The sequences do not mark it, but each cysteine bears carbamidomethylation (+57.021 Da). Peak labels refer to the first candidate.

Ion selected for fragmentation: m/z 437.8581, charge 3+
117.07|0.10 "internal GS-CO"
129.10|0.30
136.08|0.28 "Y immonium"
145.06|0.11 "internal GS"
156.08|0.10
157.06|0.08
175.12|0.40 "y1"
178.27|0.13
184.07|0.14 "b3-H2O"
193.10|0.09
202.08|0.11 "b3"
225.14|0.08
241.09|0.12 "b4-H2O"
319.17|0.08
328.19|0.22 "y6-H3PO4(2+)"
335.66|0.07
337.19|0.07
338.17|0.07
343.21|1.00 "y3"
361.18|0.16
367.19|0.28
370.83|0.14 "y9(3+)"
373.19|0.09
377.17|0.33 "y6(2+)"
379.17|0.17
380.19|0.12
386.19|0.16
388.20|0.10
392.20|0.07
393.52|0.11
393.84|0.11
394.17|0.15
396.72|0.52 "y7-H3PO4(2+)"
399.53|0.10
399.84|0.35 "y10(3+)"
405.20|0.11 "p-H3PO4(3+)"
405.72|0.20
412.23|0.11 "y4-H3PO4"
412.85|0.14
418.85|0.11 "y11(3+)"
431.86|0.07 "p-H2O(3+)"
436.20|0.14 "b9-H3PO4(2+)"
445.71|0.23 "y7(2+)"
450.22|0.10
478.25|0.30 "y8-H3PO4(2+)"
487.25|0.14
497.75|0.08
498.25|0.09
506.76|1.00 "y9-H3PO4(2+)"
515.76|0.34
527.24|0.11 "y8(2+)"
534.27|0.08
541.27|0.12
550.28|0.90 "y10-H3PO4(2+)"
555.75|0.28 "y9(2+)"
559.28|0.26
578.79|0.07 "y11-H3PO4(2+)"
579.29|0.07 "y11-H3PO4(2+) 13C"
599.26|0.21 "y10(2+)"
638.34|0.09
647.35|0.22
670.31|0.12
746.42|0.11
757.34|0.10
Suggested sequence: GGSGYHSRS(ph)PAR 95%; GGSGYHS(ph)RSPAR 5%
Positional isomers that this scan does not fully resolve.
Modified residues: phosphorylation on S9 | Theoretical neutral mass: 1310.5517 Da | Backbone bonds with an ion: 8 of 11 | Neutral mass: 1310.552 Da | Order not shown by the fragments: S7-S9, P10-A11

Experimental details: Organisms in this study: Saccharomyces cerevisiae and Homo sapiens. Conditions of this sample: extract: phosphopeptides (Fe(III)-IMAC enrichment). The instrument used was Orbitrap Fusion Lumos.